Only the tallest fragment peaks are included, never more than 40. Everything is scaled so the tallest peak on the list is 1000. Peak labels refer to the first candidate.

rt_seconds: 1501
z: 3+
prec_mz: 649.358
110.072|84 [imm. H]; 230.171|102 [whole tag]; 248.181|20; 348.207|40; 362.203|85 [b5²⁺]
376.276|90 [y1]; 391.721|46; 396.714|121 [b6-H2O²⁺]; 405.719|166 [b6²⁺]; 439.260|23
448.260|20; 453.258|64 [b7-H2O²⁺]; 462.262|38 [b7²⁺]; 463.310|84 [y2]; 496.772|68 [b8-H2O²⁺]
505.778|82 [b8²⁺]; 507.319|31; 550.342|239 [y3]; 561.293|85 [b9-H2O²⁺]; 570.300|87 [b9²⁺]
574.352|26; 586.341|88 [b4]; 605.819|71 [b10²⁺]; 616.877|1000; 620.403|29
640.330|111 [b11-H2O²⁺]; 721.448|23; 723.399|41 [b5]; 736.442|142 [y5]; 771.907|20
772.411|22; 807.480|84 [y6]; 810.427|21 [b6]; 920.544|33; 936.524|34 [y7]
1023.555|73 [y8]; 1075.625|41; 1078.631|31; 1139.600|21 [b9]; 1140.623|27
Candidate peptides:
1. [TMT6plex]-VEGAHSLSEASVSSK[TMT6plex] [very strong, 99%]
Modifications: a TMT 6/10/11-plex tag on the N-terminus and a TMT 6/10/11-plex tag on K15
Monoisotopic mass: 1945.0522 Da
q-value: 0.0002
Protein: ubiquitinyl hydrolase 1 (Otud4, A0ABK0LA32)
Location: 911-925
Stretches of unproven order: V1-A4, S11-V12

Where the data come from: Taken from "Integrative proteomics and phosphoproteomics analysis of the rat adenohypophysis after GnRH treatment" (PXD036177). Taxon: Rattus norvegicus. The sample: material: adenohypophysis; multiplexed conditions: negative control and GnRH (gonadorelin) treated. Digestion enzyme: trypsin. Fragmentation by HCD; spectra measured on Q Exactive HF.